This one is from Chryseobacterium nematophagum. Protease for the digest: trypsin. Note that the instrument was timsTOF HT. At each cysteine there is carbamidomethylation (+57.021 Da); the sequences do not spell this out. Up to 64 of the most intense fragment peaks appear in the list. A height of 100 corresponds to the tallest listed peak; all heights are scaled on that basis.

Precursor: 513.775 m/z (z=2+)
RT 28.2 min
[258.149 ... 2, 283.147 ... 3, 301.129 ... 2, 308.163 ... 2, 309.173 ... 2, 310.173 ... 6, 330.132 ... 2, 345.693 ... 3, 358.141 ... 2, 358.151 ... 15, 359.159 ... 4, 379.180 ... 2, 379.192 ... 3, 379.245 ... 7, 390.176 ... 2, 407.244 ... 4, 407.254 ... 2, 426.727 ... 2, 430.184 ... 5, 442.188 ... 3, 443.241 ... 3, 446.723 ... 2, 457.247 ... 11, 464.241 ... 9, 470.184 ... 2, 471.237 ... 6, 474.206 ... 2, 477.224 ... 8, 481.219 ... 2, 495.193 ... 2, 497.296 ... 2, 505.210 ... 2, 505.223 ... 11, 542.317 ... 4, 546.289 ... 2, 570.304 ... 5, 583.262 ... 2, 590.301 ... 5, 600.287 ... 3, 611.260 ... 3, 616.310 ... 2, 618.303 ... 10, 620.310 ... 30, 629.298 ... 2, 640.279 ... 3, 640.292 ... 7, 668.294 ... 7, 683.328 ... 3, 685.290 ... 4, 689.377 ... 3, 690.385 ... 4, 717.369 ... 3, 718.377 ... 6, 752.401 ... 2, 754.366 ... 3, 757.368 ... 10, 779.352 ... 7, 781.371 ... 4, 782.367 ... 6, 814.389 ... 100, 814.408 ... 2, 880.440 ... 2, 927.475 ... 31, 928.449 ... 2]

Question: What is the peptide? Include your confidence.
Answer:
1. VLGHYFYK, high, 99%

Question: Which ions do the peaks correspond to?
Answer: 301.129 [internal-HY], 310.173 [y2], 358.151 [internal-GHY], 379.192 [y5^2], 379.245 [a4], 407.244 [b4], 457.247 [y3], 464.241 [y7^2], 471.237 [internal-LGHY], 474.206 [internal-YFY], 505.223 [internal-GHYF], 570.304 [b5], 611.260 [internal-HYFY], 620.310 [y4], 689.377 [a6], 717.369 [b6], 757.368 [y5], 814.389 [y6], 880.440 [b7], 927.475 [y7]

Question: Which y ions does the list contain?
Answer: y2, y3, y4, y5, y6 and y7.

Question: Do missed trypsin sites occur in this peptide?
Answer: It has none.

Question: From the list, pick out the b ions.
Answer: b4, b5, b6 and b7.